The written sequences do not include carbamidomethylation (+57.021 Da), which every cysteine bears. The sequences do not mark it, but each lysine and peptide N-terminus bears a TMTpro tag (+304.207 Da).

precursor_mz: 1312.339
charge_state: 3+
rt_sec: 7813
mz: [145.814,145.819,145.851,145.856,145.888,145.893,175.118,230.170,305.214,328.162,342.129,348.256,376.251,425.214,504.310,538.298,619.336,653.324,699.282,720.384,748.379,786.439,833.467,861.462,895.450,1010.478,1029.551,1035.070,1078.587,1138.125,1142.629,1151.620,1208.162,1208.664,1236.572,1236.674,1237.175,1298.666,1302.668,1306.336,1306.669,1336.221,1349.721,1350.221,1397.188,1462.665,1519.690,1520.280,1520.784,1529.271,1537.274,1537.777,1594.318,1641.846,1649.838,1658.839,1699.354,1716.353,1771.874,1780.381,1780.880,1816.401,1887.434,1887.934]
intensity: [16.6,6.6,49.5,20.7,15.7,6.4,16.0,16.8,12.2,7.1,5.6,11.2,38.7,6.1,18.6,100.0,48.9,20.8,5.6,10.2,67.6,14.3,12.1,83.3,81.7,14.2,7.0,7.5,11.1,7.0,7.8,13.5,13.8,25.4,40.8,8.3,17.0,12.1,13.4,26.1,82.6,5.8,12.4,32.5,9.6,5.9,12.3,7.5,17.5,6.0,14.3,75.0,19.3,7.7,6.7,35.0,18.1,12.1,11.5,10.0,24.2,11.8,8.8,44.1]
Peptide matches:
- AQDEIPALSVSRPQTGLSFLGPEPEDLEDLYSR selected as M+1: 85%
- AQDEIPALSVSRPQ(+0.98)TGLSFLGPEPEDLEDLYSR: 5%
The 1 Da shift has two readings: isotope or deamidation.
Modified residues: only the fixed ones
Monoisotopic mass: 3932.9968 Da
Bonds covered: 18 of 32
Protein: 26S proteasome regulatory subunit 6B (PSMC4, P43686)
Measured neutral mass: 3933.995 Da (M+1 peak)
Identified fragments (best match): {"175.118": "y1", "305.214": "whole tag", "342.129": "int(PED)", "348.256": "a1", "376.251": "b1", "425.214": "y3", "504.310": "b2", "538.298": "y4", "619.336": "b3", "653.324": "y5", "699.282": "int(PEDLED)", "720.384": "a4", "748.379": "b4", "786.439": "b12^2+", "833.467": "a5", "861.462": "b5", "895.450": "y7", "1010.478": "y8", "1029.551": "b7", "1142.629": "b8", "1151.620": "b19^2+", "1208.162": "b20^2+", "1208.664": "b20^2+ isotope", "1236.572": "y10", "1236.674": "b21^2+", "1237.175": "b21^2+ isotope", "1306.336": "precursor-NH3^3+", "1306.669": "precursor-NH3^3+ isotope", "1349.721": "b23^2+", "1350.221": "b23^2+ isotope", "1462.665": "y12", "1519.690": "y13", "1520.280": "b26^2+", "1520.784": "b26^2+ isotope", "1537.274": "y28^2+", "1537.777": "y28^2+ isotope", "1649.838": "y30-NH3^2+"}

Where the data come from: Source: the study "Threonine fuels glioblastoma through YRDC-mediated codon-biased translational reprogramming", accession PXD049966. Species of origin: Homo sapiens. The study asks how threonine and the tRNA t6A-modifying enzyme YRDC support elevated translation in glioblastoma stem cells. Proteomes of patient-derived glioblastoma stem cells grown in control or threonine-altered medium were compared using multiplexed TMTpro labelling. The sample: strain: GSC456; material: glioblastoma stem cells; health: glioblastoma; fraction: 04. The digest was prepared with trypsin. Peptides were fragmented with HCD and the spectra were recorded on Orbitrap Fusion Lumos.